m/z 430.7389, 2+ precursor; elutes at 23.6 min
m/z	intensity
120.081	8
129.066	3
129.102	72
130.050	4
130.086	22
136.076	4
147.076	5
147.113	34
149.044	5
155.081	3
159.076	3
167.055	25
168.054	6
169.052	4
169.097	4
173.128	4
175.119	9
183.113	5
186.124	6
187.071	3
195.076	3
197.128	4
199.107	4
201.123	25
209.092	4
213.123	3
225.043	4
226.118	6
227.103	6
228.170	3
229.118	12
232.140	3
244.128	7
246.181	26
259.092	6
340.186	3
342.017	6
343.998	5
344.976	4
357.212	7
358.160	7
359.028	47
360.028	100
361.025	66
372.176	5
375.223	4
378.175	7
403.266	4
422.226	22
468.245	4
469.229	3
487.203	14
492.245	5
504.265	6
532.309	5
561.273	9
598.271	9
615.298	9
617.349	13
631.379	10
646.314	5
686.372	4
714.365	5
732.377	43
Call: KDLEEVK (fair, 70%)
Fragment assignments:
- y1-H2O, 129.102
- y6, 732.377
- y1, 147.113
- y2, 246.181
- prec-NH3 2+, 422.226
- y1-NH3, 130.086
- internal DLEE, 487.203
- y5, 617.349
- b5, 615.298
- b5-NH3, 598.271
- internal DLE, 358.160
- b2, 244.128
- b3, 357.212
- b2-H2O, 226.118
- y4, 504.265
- b2-NH3, 227.103
- internal LEE, 372.176
- b6, 714.365
- a6, 686.372
- b4-H2O, 468.245
- y3, 375.223
- b4-NH3, 469.229
- b3-NH3, 340.186
- y2-H2O, 228.170

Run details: In terms of species, the sample is from Homo sapiens. Sample details: strain: LX-2; material: hepatic stellate cell lysate (in vitro labeling); comparison: 10 µM DP-PT probe versus 10 µM DP-PT probe plus 50 µM DP. Protease used: trypsin. Mass spectrometer Q Exactive, fragmentation HCD.